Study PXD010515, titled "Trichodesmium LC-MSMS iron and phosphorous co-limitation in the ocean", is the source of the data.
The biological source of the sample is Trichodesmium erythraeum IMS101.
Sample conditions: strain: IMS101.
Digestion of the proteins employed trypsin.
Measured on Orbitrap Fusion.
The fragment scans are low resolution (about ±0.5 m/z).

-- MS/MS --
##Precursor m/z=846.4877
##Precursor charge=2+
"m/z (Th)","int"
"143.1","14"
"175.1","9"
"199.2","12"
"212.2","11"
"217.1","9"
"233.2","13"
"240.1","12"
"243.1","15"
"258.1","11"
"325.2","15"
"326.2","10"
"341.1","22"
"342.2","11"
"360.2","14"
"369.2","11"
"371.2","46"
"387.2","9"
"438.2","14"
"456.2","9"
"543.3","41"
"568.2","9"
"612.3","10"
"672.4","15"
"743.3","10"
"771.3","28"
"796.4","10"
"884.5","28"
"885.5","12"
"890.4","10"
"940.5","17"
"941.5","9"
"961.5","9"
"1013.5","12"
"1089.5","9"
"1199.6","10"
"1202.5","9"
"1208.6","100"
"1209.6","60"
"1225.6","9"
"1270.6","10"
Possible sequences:
#1 IEQLPNILVEPALSR [99%]
Calculated monoisotopic mass: 1690.9618 Da; Mass error: -0.5 ppm; Intensity explained: 52%; From protein: Heat shock protein DnaJ-like (Tery_5067, Q10UV3); Residues: 690-704; Neutral mass: 1690.961 Da; Order not shown by the fragments: I1-E2, P5-I7, P11-S14
Marked peaks:
| m/z | ion |
|---|---|
| 175.1 | y1 |
| 243.1 | b2 |
| 371.2 | b3 |
| 456.2 | a4 |
| 543.3 | y5 |
| 672.4 | y6 |
| 771.3 | y7 |
| 884.5 | y8 |
| 885.5 | y8+i |
| 1208.6 | y11 |
| 1209.6 | y11+i |